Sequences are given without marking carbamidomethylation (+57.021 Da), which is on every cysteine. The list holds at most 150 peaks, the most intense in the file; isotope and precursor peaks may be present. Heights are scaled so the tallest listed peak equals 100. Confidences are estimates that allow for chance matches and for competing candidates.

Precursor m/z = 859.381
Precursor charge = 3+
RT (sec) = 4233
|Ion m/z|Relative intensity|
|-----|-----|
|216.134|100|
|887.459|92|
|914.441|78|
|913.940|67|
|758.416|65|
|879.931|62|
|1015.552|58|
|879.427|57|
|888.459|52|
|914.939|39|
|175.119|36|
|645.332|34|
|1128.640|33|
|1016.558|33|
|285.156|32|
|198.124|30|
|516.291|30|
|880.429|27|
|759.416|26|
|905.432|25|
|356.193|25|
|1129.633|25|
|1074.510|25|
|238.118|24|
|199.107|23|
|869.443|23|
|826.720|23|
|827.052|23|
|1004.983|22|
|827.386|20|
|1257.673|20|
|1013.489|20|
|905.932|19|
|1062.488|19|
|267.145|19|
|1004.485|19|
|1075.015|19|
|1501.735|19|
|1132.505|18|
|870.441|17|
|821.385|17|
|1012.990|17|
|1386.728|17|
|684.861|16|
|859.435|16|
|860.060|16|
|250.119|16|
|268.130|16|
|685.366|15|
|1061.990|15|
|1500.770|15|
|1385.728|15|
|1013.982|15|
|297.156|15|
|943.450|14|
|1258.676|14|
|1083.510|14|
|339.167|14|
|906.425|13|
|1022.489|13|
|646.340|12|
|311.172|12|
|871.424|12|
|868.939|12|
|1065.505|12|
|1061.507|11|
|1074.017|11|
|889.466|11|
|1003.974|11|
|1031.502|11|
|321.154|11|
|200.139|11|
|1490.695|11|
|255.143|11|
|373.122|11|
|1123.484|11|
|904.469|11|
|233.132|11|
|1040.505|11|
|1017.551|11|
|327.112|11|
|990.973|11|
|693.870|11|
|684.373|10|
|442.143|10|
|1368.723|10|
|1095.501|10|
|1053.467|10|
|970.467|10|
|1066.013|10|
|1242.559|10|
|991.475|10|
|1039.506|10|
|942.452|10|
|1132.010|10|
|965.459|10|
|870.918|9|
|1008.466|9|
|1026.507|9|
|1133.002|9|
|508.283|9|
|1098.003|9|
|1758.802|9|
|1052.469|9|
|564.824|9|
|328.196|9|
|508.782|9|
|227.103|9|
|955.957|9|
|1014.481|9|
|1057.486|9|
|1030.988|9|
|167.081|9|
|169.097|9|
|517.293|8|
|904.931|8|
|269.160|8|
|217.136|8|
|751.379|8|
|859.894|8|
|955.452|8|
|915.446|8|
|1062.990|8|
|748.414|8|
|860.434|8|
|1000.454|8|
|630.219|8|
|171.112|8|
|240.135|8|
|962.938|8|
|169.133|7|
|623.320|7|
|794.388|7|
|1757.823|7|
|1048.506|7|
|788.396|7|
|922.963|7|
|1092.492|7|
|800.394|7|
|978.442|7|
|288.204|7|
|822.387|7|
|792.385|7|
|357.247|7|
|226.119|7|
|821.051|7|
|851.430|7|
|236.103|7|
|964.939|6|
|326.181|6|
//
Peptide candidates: {"SKS[Phospho]APTS[Phospho]PCDQELKELENNIR": "98%"}
Elemental formula: C99H168N30O44P2S
Calculated monoisotopic mass: 2575.1027 Da
Matched intensity: 61%
Bonds covered: 15 of 20
Protein match: Protein kinase C epsilon type (Prkce, P16054)
Residues: 344-364
Precursor neutral mass: 2575.121 Da
Labelled peaks:
b2	216.134
y7	887.459
y15-H3PO4++ isotope	914.441
y15-H3PO4++	913.940
y6	758.416
y14++ isotope	879.931
y8	1015.552
y14++	879.427
y7 isotope	888.459
y15-H3PO4++ 2nd isotope	914.939
y1	175.119
y5	645.332
y9	1128.640
y8 isotope	1016.558
b3-H3PO4	285.156
b2-H2O	198.124
y4	516.291
y14++ 2nd isotope	880.429
y6 isotope	759.416
b4-H3PO4	356.193
b2-NH3	199.107
y7-H2O	869.443
precursor-H3PO4+++	826.720
precursor-H3PO4+++ isotope	827.052
precursor-H3PO4+++ 2nd isotope	827.386
y10	1257.673
y17-H3PO4++ isotope	1013.489
y17++ isotope	1062.488
y19-H3PO4++ isotope	1132.505
y7-H2O isotope	870.441
y17-H3PO4++	1012.990
y11 isotope	1386.728
y11-NH3++	684.861
y11-NH3++ isotope	685.366
y17++	1061.990
y12	1500.770
y11	1385.728
y17-H3PO4++ 2nd isotope	1013.982
y10 isotope	1258.676
y5 isotope	646.340
y14-NH3++ isotope	871.424
y7 2nd isotope	889.466
y11-H2O++	684.373
y11-NH3	1368.723
y17-NH3++	1053.467
y19-H3PO4++	1132.010
y14-NH3++	870.918
y19-H3PO4++ 2nd isotope	1133.002
y8++	508.283
y9++	564.824
y8++ isotope	508.782
y17-H3PO4++ 3rd isotope	1014.481
internal-AP	169.097
y4 isotope	517.293
b2 isotope	217.136
y15-H3PO4++ 3rd isotope	915.446
y17++ 2nd isotope	1062.990
internal-PCDQE	630.219
y15++	962.938
y18-H3PO4++	1048.506
y2	288.204

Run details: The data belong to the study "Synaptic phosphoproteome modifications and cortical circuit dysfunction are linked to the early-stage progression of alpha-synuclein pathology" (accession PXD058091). The sample material stems from Mus musculus. Sample conditions: strain: C57; material: sensorimotor cortex homogenate; treatment: alpha-synuclein preformed fibrils; time: 3 months post-injection; extract: phosphopeptide enrichment (PolyMAC). The proteins underwent trypsin digestion. The mass spectrometer used was Orbitrap Fusion Lumos, with HCD as the fragmentation method.